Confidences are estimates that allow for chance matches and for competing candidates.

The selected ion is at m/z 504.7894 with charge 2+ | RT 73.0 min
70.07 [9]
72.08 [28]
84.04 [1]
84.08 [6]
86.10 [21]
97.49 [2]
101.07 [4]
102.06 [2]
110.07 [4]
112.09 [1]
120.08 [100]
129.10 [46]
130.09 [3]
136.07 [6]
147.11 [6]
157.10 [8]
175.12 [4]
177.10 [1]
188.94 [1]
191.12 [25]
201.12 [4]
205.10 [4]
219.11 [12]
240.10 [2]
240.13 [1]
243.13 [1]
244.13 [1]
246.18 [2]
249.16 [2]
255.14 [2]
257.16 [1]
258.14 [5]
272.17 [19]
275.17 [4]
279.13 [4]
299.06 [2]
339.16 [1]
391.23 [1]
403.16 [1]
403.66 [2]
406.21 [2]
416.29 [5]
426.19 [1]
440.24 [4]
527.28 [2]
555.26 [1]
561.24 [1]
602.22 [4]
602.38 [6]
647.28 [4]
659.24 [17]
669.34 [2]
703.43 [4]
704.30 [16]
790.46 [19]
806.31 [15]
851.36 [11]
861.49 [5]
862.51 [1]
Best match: FASTSVGLVK
Confidence: 99%
Modifications: none
Chemical formula: C46H77N11O14
Monoisotopic mass: 1007.5651 Da
Mass error: -0.9 ppm
Matched intensity: 63%
Bond coverage: 7 of 9
Protein match: Protein transport protein TIP20 (TIP20, P33891)
Protein's organism: Saccharomyces cerevisiae
Measured neutral mass: 1007.564 Da
Marked peaks: 72.08 is immonium V; 84.08 is immonium K-NH3; 86.10 is immonium L/I; 120.08 is immonium F; 129.10 is y1-H2O; 130.09 is y1-NH3; 147.11 is y1; 157.10 is int. VG; 191.12 is a2; 219.11 is b2; 244.13 is int. SVG; 246.18 is y2; 416.29 is y4; 602.38 is y6; 703.43 is y7; 790.46 is y8; 861.49 is y9

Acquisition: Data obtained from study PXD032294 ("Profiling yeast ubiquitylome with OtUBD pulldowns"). Derived from Saccharomyces cerevisiae. Recorded for this sample: material: whole cell lysate, affinity pulldown eluate; medium: YPD; time: mid-exponential phase. The protease here was trypsin. These spectra were measured on Q Exactive.